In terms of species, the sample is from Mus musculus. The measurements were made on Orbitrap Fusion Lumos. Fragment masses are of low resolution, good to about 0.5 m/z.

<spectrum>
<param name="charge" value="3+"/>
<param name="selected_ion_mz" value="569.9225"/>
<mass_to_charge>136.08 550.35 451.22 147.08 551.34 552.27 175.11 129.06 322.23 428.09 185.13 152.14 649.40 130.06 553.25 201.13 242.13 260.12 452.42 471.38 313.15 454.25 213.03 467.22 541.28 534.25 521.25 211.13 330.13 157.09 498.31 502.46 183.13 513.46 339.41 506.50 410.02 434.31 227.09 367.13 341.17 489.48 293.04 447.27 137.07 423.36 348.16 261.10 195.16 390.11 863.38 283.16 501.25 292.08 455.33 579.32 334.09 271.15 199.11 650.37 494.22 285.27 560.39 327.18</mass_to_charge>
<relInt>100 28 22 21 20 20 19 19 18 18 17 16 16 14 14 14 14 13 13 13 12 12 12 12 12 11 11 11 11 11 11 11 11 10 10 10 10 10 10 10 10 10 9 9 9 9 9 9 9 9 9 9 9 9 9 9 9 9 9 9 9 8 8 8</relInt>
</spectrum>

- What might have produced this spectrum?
  S[Phospho]DGLRS[Phospho]PGEVVYLR
Est. probability: 0.99

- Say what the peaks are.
  175.11 y1, 451.22 y3, 649.40 y5, 283.16 b2, 185.13 b2-H3PO4, 242.13 b3-H3PO4, 550.35 y4 or y9^2, 136.08 imm(Y), 650.37 y5 13C

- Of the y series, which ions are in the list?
  y1, y3 and y5.